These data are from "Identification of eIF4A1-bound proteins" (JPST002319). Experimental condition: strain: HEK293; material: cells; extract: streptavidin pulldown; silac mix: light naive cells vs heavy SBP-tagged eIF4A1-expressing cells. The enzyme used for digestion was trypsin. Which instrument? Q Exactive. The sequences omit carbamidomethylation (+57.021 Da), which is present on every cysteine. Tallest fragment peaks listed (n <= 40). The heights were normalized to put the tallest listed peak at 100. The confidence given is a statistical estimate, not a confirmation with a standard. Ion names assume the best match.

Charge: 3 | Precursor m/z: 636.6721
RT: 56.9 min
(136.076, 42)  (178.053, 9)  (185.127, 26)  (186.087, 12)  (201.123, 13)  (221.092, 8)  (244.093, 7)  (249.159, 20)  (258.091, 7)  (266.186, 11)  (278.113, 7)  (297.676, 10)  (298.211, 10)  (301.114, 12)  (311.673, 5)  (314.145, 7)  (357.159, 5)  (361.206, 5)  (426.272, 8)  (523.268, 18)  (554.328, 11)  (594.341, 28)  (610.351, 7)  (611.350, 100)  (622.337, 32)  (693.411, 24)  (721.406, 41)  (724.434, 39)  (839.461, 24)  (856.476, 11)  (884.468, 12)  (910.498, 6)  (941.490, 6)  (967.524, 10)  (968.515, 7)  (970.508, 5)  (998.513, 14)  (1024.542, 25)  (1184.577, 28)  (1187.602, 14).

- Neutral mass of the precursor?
  Multiplying (m/z − 1.00728) by 3 gives a neutral mass of 1906.994 Da.

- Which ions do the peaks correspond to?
  185.127: y1 +R(+10), 298.211: y2 +I, 426.272: y3 +Q, 554.328: y4 +Q, 611.350: y5 +G, 724.434: y6 +I, 839.461: y7 +D, 910.498: y8 +A, 967.524: y9 +G, 1024.542: y10 +G, 1187.602: y11 +Y, 266.186: b2 +VR(+10), 523.268: b4 +PC, 622.337: b5 +V, 311.673: b5^2, 721.406: b6 +V, 361.206: b6^2, 884.468: b7 +Y, 941.490: b8 +G, 998.513: b9 +G, 1184.577: b11 +AD, 249.159: b2-NH3, 594.341: a5, 693.411: a6, 856.476: a7, 186.087: internal-GQ, 221.092: internal-YG, 244.093: internal-GAD, 258.091: internal-PC, 278.113: internal-YGG, 301.114: internal-GGAD, 314.145: internal-GQQ, 357.159: internal-PCV, 136.076: imm(Y)

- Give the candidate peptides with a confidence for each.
  VR(+10)PCVVYGGADIGQQIR(+10) (99%)

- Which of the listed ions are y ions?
  y1, y2, y3, y4, y5, y6, y7, y8, y9, y10 and y11.

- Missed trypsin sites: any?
  No, none.

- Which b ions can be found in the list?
  b2, b4, b5, b6, b7, b8, b9 and b11.

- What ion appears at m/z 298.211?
  The signal at m/z 298.211 is annotated y2: the last 2 residues (IR), charge 1+.